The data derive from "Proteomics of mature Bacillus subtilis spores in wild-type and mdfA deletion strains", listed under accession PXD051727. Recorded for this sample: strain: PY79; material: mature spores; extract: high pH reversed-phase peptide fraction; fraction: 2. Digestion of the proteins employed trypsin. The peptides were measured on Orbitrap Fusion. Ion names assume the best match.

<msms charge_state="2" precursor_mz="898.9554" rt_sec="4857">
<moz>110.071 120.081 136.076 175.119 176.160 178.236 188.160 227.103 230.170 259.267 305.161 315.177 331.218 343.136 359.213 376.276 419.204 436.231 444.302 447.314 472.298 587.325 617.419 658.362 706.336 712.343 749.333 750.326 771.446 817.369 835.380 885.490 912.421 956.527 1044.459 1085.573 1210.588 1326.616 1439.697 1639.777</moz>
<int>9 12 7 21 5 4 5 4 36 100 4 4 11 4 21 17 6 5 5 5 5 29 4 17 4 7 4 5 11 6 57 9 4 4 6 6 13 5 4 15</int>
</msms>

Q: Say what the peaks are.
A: 120.081 is imm F, 175.119 is y1, 230.170 is cleaved tag, 305.161 is y2-NH3, 331.218 is a1, 359.213 is b1, 419.204 is y3-NH3, 436.231 is y3, 444.302 is a2, 472.298 is b2, 587.325 is b3, 658.362 is b4, 712.343 is y5, 771.446 is b5, 885.490 is b6, 912.421 is y7, 956.527 is b7, 1085.573 is b8, 1210.588 is y10

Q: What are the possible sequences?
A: [+229.1629]-EIDALNAEFENFR, near certain

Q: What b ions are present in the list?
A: b1, b2, b3, b4, b5, b6, b7 and b8.

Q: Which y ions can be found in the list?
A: y1, y3, y5, y7 and y10.

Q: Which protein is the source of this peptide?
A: DNA polymerase/3'-5' exonuclease PolX (polX, P94544), residues 392 to 404.

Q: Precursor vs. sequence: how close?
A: Theoretical m/z 898.9545; mass error +1.0 ppm.